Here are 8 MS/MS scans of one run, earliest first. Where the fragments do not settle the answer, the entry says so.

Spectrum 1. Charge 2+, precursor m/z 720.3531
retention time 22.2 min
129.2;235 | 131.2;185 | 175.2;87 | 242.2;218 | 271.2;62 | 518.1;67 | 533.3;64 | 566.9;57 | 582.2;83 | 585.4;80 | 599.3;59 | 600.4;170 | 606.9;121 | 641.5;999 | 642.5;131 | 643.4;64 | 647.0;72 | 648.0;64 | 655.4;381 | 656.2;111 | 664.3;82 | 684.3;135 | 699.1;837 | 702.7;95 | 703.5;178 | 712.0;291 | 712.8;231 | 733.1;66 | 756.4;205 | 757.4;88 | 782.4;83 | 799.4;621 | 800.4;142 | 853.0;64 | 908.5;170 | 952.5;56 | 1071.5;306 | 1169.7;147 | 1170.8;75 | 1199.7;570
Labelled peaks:
y1 +R: 175.2
y6: 641.5
y7 +D: 756.4
y11: 1169.7
y11²⁺: 585.4
b2 +(carb)-AR: 271.2
b6: 684.3
b7 +D: 799.4
b7-NH3: 782.4
y6 isotope: 642.5
y7 isotope: 757.4
b7 isotope: 800.4
y11 isotope: 1170.8
Candidate: (carb)-ARPSNDDPAVQAR, probability 35%

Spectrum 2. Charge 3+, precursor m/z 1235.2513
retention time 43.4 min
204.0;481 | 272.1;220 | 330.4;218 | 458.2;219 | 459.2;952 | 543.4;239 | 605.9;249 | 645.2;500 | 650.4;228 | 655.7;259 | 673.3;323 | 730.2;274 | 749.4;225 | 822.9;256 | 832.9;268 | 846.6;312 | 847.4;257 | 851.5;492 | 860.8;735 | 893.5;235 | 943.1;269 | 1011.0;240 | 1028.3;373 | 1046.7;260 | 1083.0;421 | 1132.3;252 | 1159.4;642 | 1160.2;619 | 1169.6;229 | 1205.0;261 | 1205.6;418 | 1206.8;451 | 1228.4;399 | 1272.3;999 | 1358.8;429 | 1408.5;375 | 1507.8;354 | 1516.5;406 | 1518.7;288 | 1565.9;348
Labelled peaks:
y5: 543.4
y5²⁺: 272.1
y12: 1169.6
y17²⁺: 846.6
y20²⁺ +TNN: 1011.0
y24²⁺: 1159.4
y30²⁺: 1408.5
y32²⁺ +SE: 1516.5
y33²⁺ +V: 1565.9
b8: 673.3
y21²⁺ or b24-H2O²⁺: 1046.7
Candidate: TSGLSGAVSETGN(deam)GPAPGAATNNPKPEAATGNPADNPNAK, probability 35%; or TSGLSGAVSETGNGPAPGAATNN(deam)PKPEAATGNPADNPNAK, probability 10%; or TSGLSGAVSETGNGPAPGAATN(deam)NPKPEAATGNPADNPNAK, probability 10%

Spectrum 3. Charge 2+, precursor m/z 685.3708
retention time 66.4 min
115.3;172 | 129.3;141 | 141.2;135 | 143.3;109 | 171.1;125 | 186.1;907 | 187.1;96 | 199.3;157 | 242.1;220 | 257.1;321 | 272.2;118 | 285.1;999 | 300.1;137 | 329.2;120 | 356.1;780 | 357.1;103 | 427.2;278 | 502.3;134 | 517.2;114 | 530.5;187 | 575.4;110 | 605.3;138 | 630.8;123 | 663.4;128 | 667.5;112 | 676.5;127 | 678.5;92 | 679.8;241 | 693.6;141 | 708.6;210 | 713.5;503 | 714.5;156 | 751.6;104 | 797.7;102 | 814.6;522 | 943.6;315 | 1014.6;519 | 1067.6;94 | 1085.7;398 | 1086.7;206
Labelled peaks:
y5: 517.2
y7 +PV: 713.5
y8 +T: 814.6
y9 +E: 943.6
y10 +A: 1014.6
y11 +A: 1085.7
b1 +(carb)-A: 115.3
b2 +A: 186.1
b3 +V: 285.1
b4 +A: 356.1
b5 +A: 427.2
y1-H2O: 129.3
y3-H2O: 329.2
y11-H2O: 1067.6
a3: 257.1
parent-H2O²⁺: 676.5
b4 isotope: 357.1
y7 isotope: 714.5
y11 isotope: 1086.7
Candidate: (carb)-AAVAAETPVGLEAK, probability 85%

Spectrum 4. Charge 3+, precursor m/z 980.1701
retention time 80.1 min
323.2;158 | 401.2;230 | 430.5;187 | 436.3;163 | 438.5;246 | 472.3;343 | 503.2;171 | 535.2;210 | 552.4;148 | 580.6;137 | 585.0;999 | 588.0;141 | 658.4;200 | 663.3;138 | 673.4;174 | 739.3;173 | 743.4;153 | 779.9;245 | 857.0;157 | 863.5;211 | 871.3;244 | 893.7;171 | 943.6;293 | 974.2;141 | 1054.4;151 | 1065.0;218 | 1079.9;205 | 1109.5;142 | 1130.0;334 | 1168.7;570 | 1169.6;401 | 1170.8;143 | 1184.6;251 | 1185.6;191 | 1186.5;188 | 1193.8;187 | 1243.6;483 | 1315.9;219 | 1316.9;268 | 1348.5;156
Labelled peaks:
y3 +PER: 401.2
y4 +A: 472.3
y7 +AEA: 743.4
y9 +AE: 943.6
y11 +PQ: 1168.7
y11²⁺: 585.0
y12 +F: 1315.9
y12²⁺: 658.4
y21²⁺: 1130.0
y22²⁺ +Q: 1193.8
y23²⁺ +V: 1243.6
y25²⁺ +PL: 1348.5
b6: 552.4
b4-NH3: 323.2
b5-NH3: 436.3
parent-H2O³⁺: 974.2
Candidate: AGNPLVQTSGDELKLVFPQAEAEAAPER isolated at M+1, probability 80%

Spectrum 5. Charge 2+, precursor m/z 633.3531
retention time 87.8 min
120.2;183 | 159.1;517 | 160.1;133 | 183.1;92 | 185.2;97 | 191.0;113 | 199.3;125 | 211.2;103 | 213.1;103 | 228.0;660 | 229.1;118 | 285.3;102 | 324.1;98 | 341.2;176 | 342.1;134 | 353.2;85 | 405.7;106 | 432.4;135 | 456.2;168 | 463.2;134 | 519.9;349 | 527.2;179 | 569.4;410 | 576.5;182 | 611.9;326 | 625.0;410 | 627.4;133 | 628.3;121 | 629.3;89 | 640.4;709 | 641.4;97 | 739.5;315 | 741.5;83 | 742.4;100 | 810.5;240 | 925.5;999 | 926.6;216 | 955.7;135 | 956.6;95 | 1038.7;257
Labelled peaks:
y4: 432.4
y5 +H: 569.4
y6 +A: 640.4
y7 +V: 739.5
y8 +A: 810.5
y8²⁺: 405.7
y9 +D: 925.5
y10 +I: 1038.7
y10²⁺: 519.9
y11²⁺ +L: 576.5
b2 +(carb)-AL: 228.0
b3 +I: 341.2
b4 +D: 456.2
b5 +A: 527.2
b2-NH3: 211.2
y6 isotope: 641.4
y9 isotope: 926.6
Candidate: (carb)-ALIDAVAHAVSR, probability 80%

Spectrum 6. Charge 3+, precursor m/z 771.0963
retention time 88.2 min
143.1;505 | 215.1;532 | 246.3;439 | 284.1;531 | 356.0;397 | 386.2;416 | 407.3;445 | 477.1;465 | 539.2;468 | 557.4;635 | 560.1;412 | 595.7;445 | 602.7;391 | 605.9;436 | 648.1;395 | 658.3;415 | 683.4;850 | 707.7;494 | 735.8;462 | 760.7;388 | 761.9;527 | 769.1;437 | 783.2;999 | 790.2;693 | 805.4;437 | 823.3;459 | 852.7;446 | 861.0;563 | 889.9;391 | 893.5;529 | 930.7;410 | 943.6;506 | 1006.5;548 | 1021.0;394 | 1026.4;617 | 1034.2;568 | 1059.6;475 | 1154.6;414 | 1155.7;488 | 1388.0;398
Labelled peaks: none made
Candidate: none found

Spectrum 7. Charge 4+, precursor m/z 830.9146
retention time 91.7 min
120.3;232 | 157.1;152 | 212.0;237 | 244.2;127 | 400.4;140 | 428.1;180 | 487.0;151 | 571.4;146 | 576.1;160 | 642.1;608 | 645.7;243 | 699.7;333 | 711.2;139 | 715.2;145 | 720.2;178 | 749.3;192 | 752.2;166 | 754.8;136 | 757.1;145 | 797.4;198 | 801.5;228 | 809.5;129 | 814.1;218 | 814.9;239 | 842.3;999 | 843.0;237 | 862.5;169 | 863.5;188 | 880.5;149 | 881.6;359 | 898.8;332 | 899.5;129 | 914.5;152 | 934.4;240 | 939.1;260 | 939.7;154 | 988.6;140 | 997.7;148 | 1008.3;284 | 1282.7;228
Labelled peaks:
y2 +PK: 244.2
y6: 801.5
y7 +L: 914.5
y11: 1282.7
y11²⁺: 642.1
y13²⁺ +DD: 757.1
y15²⁺ +GL: 842.3
y16²⁺ +L: 898.8
y17²⁺ +A: 934.4
b7: 880.5
b6-H2O: 715.2
b7-H2O: 862.5
y12²⁺ or y19-H2O³⁺: 699.7
imm. F: 120.3
Candidate: MYIHTSFPNN(deam)TFALGLDDPGTILWQDKPK, probability 35%; or MYIHTSFPN(deam)NTFALGLDDPGTILWQDKPK, probability 30%

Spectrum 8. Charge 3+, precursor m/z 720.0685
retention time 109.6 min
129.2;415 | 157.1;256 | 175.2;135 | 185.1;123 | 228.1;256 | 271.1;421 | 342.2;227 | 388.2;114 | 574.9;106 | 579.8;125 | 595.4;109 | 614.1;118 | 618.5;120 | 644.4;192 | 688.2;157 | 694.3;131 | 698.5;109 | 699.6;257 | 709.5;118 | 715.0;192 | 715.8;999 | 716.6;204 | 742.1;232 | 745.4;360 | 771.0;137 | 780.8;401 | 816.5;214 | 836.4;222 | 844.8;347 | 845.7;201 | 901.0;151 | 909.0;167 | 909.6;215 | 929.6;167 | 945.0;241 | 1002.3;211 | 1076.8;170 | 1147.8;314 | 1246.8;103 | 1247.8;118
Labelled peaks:
y1 +R: 175.2
y5: 644.4
y6 +A: 715.8
y7 +T: 816.5
y8 +L: 929.6
y9 +F: 1076.8
y10 +A: 1147.8
y11 +V: 1246.8
y13²⁺ +LE: 745.4
y14²⁺ +A: 780.8
y15²⁺ +Q: 844.8
y16²⁺ +E: 909.0
y17²⁺ +A: 945.0
b1 +(carb)-L: 157.1
b2 +N: 271.1
b3 +A: 342.2
y6-NH3: 698.5
a1: 129.2
Candidate: (carb)-LNAEQALEVAFLTAELVKR, probability 85%

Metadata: Sample: Methylorubrum extorquens PA1. Sample details: strain: PA1; material: bacterial cells. Protease: trypsin. Fragmentation was carried out by HCD, with Orbitrap Fusion as the instrument. Low-resolution MS/MS; allow 0.5 m/z on fragment masses.